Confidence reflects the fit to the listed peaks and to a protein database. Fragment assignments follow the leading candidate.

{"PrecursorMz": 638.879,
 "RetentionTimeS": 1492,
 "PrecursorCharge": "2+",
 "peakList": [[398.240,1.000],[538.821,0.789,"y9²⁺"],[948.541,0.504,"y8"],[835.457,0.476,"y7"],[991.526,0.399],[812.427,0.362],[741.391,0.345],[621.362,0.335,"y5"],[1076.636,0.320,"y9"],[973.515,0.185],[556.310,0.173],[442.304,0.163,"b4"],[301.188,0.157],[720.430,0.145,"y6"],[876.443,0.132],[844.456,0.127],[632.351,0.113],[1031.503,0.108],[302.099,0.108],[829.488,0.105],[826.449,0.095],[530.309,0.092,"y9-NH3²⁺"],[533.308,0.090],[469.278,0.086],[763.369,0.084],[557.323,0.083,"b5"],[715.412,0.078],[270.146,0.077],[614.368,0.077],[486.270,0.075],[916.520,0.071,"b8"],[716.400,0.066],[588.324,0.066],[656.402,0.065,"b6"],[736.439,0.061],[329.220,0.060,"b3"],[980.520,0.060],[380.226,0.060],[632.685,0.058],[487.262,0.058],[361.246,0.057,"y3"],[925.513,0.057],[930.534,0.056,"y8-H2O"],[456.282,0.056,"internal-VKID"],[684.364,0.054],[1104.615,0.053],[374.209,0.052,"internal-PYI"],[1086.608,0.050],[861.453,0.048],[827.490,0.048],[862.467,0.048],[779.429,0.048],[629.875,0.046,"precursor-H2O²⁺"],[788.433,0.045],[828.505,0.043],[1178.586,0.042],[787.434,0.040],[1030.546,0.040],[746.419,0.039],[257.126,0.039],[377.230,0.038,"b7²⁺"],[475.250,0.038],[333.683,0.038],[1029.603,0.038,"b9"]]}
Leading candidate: TVKIDVPYITK 0.99
Elemental formula: C60H101N13O17
Calculated monoisotopic mass: 1275.7438 Da
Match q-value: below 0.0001
Taxon: Myxococcus xanthus
Neutral mass: 1275.743 Da
Order taken from the database: T1-V2, T10-K11

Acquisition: The biological material was derived from Myxococcus xanthus DK 1622. Recorded for this sample: strain: DK1622 background; material: cells. Proteins were digested with trypsin. Spectra from Orbitrap Exploris 480, fragmentation method HCD.